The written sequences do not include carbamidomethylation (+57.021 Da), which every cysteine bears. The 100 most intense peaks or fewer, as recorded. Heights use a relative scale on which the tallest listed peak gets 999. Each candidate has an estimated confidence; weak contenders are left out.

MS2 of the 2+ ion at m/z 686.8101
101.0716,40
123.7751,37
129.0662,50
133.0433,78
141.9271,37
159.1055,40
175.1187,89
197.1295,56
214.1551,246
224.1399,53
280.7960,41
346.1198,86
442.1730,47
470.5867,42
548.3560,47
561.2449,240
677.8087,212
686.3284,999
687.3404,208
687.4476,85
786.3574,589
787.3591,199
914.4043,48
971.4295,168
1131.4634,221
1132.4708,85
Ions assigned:
y1 +R: 175.1187
y4 +PCE: 561.2449
y6 +PQ: 786.3574
y7 +Q: 914.4043
y8 +G: 971.4295
y9 +C: 1131.4634
b2-H2O: 224.1399
b4-NH3: 442.1730
a1: 101.0716
a2: 214.1551
precursor-H2O^2: 677.8087
internal CGQ: 346.1198
immonium C(cam): 133.0433
y6 isotope: 787.3591
y9 isotope: 1132.4708
Putative peptide: QICGQPQPCER
Confidence: 0.99
Modified residues: only the fixed ones | Calculated monoisotopic mass: 1371.6024 Da | Error: +2.4 ppm | Share of listed intensity explained: 59% | Cleavages seen: 6 of 10 | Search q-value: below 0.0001 | Protein match: Zinc finger CCCH-type antiviral protein 1 (Zc3hav1, Q3UPF5) | Protein positions: 160-170 | Protein's organism: Mus musculus | Residues whose order the peaks leave open: Q1-I2, P6-Q7, P8-E10

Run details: The specimen is from Mus musculus. enzyme=trypsin. Fragmentation was carried out by HCD, with Q Exactive as the instrument.